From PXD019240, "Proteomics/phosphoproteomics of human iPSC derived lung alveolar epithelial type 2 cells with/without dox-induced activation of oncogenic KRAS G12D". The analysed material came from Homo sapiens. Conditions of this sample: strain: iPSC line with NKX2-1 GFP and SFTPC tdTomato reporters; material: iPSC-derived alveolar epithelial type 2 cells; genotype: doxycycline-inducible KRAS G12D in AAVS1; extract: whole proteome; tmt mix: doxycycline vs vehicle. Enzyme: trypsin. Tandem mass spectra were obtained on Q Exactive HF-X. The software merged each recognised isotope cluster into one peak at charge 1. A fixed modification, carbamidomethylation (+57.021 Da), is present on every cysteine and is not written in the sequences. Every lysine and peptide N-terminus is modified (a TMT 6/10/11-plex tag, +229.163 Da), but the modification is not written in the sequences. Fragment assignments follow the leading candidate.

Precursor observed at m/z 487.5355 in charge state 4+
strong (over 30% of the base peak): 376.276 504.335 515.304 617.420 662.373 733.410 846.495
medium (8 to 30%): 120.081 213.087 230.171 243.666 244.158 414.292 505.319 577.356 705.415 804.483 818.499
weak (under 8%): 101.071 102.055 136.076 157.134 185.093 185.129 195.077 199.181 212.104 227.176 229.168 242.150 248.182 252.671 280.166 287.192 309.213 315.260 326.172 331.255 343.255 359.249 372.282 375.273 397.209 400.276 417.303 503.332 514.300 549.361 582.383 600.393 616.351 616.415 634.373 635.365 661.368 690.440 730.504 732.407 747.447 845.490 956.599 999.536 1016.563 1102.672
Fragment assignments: 376.276 = y(1); 505.319 = y(2); 747.447 = y(4); 343.255 = b(1); 414.292 = b(2); 577.356 = b(3); 690.440 = b(4); 804.483 = b(5); 1016.563 = b(7); 359.249 = y(1)-NH3; 244.158 = y(2)-H2O++; 616.351 = y(3)-H2O; 999.536 = b(7)-NH3; 315.260 = a(1); 549.361 = a(3); 326.172 = int(PDL); 397.209 = int(PDLA); 102.055 = imm E; 136.076 = imm Y; 230.171 = cleaved tag
Best hit: LAYINPDLALEEK
Confidence in the match: almost certain, 99%
Alternatives: none close
PTMs: only the fixed ones | Monoisotopic mass: 1946.1130 Da | Error: -0.1 ppm | Share of listed intensity explained: 30% | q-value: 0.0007 | Source protein: Stress-induced-phosphoprotein 1 (STIP1, P31948) | Position in protein: 352-364 | Protein's organism: Homo sapiens | Observed mass: 1946.113 Da